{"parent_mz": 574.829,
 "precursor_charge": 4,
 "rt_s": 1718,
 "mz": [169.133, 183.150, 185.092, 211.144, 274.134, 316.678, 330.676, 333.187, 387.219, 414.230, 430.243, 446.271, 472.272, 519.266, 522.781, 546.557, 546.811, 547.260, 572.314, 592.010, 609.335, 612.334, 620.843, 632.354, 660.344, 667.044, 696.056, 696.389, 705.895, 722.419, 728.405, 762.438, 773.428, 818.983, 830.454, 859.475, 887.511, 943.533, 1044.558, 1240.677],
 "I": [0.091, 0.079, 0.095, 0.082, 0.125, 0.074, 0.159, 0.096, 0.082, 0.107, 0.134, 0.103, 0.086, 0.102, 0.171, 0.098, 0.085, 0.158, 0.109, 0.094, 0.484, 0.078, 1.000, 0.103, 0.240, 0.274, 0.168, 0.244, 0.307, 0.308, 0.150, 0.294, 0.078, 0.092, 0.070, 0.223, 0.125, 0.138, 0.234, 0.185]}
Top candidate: LPSPQHILGLPVGQHIYLSAR, probability 99%
PTMs: none
Chemical formula: C106H170N30O27
Calculated monoisotopic mass: 2295.2852 Da
Precursor neutral mass: 2295.287 Da
Peaks accounted for:
| m/z | ion |
|---|---|
| 183.150 | a2 |
| 185.092 | int PS |
| 211.144 | b2 |
| 330.676 | b6++ |
| 333.187 | y3 |
| 387.219 | b7++ |
| 414.230 | y11+++ |
| 430.243 | y7++ |
| 446.271 | y4 |
| 472.272 | b9++ |
| 519.266 | int PVGQH |
| 522.781 | y9++ |
| 546.557 | y20++++ |
| 546.811 | y20++++ isotope |
| 547.260 | int PSPQH |
| 572.314 | y10++ |
| 592.010 | y16+++ |
| 609.335 | y5 |
| 612.334 | y11-NH3++ |
| 620.843 | y11++ |
| 632.354 | a6 |
| 660.344 | b6 |
| 667.044 | y18+++ |
| 696.056 | y19+++ |
| 696.389 | y19+++ isotope |
| 705.895 | y13++ |
| 722.419 | y6 |
| 728.405 | y20+++ |
| 762.438 | y14++ |
| 773.428 | b7 |
| 818.983 | y15++ |
| 859.475 | y7 |
| 887.511 | y16++ |
| 943.533 | b9 |
| 1044.558 | y9 |
| 1240.677 | y11 |

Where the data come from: Source species: Homo sapiens. Sample details: run type: fraction series; strain: Hep3B; material: cells; health: hepatocellular carcinoma; method: Q Exactive, data-dependent LC-MS/MS; fraction: fraction 21. Ions fragmented via HCD.